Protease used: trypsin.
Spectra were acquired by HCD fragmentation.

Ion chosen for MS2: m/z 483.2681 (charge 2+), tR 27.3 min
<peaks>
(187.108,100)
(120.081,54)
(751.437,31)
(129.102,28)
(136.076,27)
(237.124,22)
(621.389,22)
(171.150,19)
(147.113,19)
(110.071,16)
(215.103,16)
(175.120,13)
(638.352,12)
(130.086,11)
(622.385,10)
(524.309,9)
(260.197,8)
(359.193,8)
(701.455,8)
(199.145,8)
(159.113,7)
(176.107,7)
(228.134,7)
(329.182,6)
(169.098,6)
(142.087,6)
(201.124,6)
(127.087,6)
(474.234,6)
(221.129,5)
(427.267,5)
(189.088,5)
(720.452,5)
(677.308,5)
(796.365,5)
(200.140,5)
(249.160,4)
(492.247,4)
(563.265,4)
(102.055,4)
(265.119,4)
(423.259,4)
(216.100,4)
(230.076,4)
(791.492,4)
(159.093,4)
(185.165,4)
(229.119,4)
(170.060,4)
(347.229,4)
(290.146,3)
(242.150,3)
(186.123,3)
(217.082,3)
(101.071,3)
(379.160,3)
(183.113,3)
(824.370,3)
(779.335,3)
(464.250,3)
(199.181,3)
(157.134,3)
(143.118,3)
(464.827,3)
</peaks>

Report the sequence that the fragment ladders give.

A precursor at m/z 483.2681 with charge 2+ means a neutral mass of 964.522 Da.

The y ions, taken from the C-terminus, build up from water plus a proton (19.018):
y1 147.113: +128.095 = K
y2 260.197: +113.084 = L/I
y3 423.259: +163.062 = Y
y4 524.309: +101.050 = T
y5 638.352: +114.043 = N
y6 751.437: +113.085 = L/I
From the end of the y ladder to the whole peptide (MH+): 214.09 = maybe D + V; order not shown

Putting the steps together: [214.09]LNTYLK. This is not a full sequence. Leu and Ile weigh the same, so both are written L.

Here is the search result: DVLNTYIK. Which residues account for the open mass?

- DV: calculated 214.095, observed 214.09
Whole peptide: calculated 964.523 Da, measured 964.522.

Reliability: 99%
Interpreted peaks: [(129.102, "y1-H2O"), (130.086, "y1-NH3"), (136.076, "imm(Y)"), (147.113, "y1"), (187.108, "a2"), (215.103, "b2"), (260.197, "y2"), (329.182, "int. LNT"), (379.160, "int. NTY"), (423.259, "y3"), (492.247, "int. LNTY"), (524.309, "y4"), (638.352, "y5"), (751.437, "y6")]
Another precursor seems to contribute: KINAPVFNC(+57.02)LDR (3+, m/z 482.92): y1 175.120, y2 290.146, b4 427.267, y4 563.265, y5 677.308, y6 824.370